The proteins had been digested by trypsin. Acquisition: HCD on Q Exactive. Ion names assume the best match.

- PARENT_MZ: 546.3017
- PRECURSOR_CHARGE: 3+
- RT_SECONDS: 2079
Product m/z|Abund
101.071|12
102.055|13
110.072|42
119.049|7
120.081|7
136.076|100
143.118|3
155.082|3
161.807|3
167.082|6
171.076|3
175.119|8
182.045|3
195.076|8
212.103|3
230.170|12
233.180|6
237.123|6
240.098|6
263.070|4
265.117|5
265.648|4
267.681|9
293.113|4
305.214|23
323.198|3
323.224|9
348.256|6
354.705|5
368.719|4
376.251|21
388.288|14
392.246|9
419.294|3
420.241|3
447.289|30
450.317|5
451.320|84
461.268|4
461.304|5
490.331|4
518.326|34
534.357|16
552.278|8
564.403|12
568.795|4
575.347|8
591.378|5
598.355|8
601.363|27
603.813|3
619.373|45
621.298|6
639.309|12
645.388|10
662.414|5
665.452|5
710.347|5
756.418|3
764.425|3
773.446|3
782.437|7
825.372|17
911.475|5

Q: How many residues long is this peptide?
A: Length: 9 residues.

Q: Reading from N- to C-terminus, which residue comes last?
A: Lysine, symbol K.

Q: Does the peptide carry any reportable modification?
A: Yes, the peptide carries a TMTpro tag on the N-terminus, oxidation on M8 and a TMTpro tag on K9.

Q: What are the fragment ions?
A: y1 (451.320), y2 (598.355), b1 (376.251), b2 (447.289), b3 (518.326), b4 (619.373), b5 (782.437), b6 (911.475), y2-CH4SO (534.357), y3-CH4SO (662.414), b4-H2O (601.363), b5-H2O (764.425), a1 (348.256), a2 (419.294), a3 (490.331), a4 (591.378), int(TY-CO) (237.123), int(TY) (265.117), int(YE) (293.113), immonium Q (101.071), immonium E (102.055), immonium Y (136.076), tag ion (305.214)

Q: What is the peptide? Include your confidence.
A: [TMTpro]-AAATYEQM[Oxidation]K[TMTpro] - high

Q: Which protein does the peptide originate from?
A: Dehydrogenase/reductase SDR family member 11 (DHRS11, Q6UWP2), residues 217 to 225.